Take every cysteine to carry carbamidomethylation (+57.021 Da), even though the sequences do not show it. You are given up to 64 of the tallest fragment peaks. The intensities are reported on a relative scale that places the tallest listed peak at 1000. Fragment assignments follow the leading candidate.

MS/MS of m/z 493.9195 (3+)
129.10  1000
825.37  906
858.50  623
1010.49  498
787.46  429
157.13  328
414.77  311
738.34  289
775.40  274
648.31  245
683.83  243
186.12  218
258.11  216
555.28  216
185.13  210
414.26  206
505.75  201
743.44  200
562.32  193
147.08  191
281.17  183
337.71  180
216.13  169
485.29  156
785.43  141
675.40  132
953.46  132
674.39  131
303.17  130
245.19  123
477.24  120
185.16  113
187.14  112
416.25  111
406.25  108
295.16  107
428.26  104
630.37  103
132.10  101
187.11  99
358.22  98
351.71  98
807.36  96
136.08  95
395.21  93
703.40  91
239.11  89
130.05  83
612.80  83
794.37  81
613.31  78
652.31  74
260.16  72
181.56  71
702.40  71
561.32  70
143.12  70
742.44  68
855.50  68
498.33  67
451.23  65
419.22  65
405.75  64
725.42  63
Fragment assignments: 451.23: y3, 738.34: y6, 825.37: y7, 953.46: y8, 477.24: y8²⁺, 1010.49: y9, 505.75: y9²⁺, 555.28: y10²⁺, 612.80: y11²⁺, 648.31: y12²⁺, 683.83: y13²⁺, 185.13: b2, 807.36: y7-H2O, 157.13: a2, 258.11: int(AAD)
First choice: LAADVGKSGTEREF (prob. 0.99)
Modified residues: none | Molecular formula: C63H102N18O23 | Monoisotopic mass: 1478.7365 Da | Precursor error: +0.1 ppm | Intensity explained: 34% | Bonds covered: 9 of 13 | Source protein: ADP/ATP translocase 3 (SLC25A6, P12236) | Position in protein: 141-154 | Peptide ends: one end was not made by the enzyme

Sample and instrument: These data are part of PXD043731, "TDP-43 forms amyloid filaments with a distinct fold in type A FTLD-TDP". The biological material was derived from Homo sapiens. Digestion of the proteins employed chymotrypsin. Measured on Orbitrap Eclipse (HCD).